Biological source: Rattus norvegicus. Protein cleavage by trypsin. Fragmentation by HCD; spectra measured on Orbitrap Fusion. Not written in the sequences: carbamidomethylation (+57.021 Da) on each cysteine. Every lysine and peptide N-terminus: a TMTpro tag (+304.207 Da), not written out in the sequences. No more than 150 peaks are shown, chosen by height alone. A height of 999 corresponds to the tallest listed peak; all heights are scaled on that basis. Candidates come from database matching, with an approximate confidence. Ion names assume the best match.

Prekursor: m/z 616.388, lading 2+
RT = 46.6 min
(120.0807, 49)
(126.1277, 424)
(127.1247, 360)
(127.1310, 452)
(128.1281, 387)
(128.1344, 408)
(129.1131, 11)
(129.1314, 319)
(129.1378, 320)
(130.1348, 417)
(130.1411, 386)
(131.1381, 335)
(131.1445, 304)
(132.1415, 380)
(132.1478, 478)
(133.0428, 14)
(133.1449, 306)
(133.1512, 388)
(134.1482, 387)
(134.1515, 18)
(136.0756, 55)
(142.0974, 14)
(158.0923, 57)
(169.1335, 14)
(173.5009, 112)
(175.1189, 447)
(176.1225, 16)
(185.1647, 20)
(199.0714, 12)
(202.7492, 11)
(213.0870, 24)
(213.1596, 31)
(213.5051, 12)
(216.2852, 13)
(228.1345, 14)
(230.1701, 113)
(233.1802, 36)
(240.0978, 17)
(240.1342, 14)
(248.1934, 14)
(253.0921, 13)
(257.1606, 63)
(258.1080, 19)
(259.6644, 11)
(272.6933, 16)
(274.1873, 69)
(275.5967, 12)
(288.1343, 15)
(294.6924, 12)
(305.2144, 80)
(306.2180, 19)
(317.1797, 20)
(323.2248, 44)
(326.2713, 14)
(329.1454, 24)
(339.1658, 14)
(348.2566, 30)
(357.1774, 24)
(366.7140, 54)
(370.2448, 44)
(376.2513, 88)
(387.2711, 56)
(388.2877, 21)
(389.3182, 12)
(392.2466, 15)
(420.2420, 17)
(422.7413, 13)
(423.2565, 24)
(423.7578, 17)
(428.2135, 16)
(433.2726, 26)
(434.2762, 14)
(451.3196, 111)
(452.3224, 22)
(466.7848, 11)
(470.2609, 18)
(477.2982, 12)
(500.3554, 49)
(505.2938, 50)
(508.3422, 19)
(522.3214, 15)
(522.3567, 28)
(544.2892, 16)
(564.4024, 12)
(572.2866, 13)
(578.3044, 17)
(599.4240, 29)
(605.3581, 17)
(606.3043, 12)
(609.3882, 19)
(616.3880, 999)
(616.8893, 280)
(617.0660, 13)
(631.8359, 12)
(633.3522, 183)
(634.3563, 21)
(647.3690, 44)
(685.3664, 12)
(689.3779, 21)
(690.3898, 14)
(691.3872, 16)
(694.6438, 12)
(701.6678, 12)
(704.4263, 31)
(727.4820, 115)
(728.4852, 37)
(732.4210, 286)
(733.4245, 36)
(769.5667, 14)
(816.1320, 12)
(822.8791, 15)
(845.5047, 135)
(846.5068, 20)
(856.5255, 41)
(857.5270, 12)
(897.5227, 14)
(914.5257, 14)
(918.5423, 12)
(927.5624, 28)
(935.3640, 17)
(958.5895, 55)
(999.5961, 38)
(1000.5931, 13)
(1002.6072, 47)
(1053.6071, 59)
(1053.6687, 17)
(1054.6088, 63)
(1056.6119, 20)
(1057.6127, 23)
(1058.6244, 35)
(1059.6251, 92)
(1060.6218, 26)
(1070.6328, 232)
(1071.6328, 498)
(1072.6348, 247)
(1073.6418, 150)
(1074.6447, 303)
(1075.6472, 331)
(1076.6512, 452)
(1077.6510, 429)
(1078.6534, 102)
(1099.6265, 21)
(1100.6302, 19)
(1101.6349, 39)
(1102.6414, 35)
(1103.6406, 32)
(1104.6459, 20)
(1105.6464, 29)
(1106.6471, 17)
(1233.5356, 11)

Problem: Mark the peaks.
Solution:
- reporter ion, 126.1277
- reporter ion, 127.1247
- reporter ion, 127.1310
- reporter ion, 128.1281
- reporter ion, 128.1344
- imm(R), 129.1131
- reporter ion, 129.1314
- reporter ion, 129.1378
- reporter ion, 130.1348
- reporter ion, 130.1411
- reporter ion, 131.1381
- reporter ion, 131.1445
- reporter ion, 132.1415
- reporter ion, 132.1478
- reporter ion, 133.1449
- reporter ion, 133.1512
- reporter ion, 134.1482
- reporter ion, 134.1515
- y1-NH3, 158.0923
- y1, 175.1189
- y1 isotope, 176.1225
- y2-NH3, 257.1606
- y2, 274.1873
- whole tag, 305.2144
- whole tag isotope, 306.2180
- internal EQV-H2O, 339.1658
- a1, 348.2566
- internal EQV, 357.1774
- y3-NH3, 370.2448
- b1, 376.2513
- y3, 387.2711
- internal EQVI, 470.2609
- a2, 477.2982
- y4, 500.3554
- b2, 505.2938
- y5, 599.4240
- a3, 605.3581
- parent(2+), 616.3880
- parent(2+) isotope, 616.8893
- b3, 633.3522
- b3 isotope, 634.3563
- a4, 704.4263
- y6, 727.4820
- y6 isotope, 728.4852
- b4, 732.4210
- b4 isotope, 733.4245
- b5, 845.5047
- b5 isotope, 846.5068
- y7, 856.5255
- y7 isotope, 857.5270
- b6, 958.5895

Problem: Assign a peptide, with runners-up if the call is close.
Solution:
  AEQVILVR, probability 0.99

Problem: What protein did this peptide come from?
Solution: Nectin cell adhesion molecule 2 (Nectin2, Q5FVC5), residues 331 to 338.

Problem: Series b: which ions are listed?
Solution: b1, b2, b3, b4, b5 and b6.

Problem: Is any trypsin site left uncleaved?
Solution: Count: 0.

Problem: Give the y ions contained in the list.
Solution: y1, y2, y3, y4, y5, y6 and y7.